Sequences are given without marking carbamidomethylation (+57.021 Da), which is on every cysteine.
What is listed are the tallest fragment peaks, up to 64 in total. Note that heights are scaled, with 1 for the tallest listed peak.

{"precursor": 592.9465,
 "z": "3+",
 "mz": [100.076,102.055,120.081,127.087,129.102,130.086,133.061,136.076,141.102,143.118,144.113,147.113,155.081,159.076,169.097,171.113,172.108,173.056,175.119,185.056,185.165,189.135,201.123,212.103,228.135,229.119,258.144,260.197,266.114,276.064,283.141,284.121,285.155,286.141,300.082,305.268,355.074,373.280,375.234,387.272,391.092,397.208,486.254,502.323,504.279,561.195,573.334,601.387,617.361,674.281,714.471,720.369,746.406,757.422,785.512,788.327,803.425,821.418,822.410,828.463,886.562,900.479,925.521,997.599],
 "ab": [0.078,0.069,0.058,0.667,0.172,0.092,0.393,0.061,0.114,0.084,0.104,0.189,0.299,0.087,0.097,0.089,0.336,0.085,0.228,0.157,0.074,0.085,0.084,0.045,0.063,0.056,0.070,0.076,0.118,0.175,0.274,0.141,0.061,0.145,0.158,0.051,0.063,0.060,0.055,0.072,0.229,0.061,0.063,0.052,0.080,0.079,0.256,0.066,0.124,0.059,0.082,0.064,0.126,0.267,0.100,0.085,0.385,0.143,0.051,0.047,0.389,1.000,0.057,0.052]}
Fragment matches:
175.119  y1
387.272  y3
573.334  y5
720.369  y6
821.418  y7
276.064  b2
391.092  b3
561.195  b5
674.281  b6
788.327  b7
757.422  y7-CH4SO
486.254  y9-H2O²⁺
102.055  immonium E
Best hit: DCDLGLNPATM(+15.99)GEVIR (secure, 99%)
Molecular formula: C72H121N21O27S2
Monoisotopic mass: 1775.8182 Da
Cleavages seen: 10 of 15
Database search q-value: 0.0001
Protein match: Ribosome-recycling factor (frr, Q0KA19)
Residues the ladder does not order: D1-C2, L4-G5, P8-A9, G12-E13, V14-I15

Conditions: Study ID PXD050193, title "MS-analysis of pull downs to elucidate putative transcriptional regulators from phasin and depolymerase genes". Sample species: Cupriavidus necator H16. The sample: strain: Re2058/pCB113 (derived from H16); material: promoter pull-down eluate from crude protein extract; medium: mineral salts medium with canola oil and urea; treatment: promoter DNA pull-down. Cleavage enzyme: trypsin. Tandem mass spectra were obtained on Q Exactive HF. Fragments with a clear isotope pattern were recalculated as singly charged ions.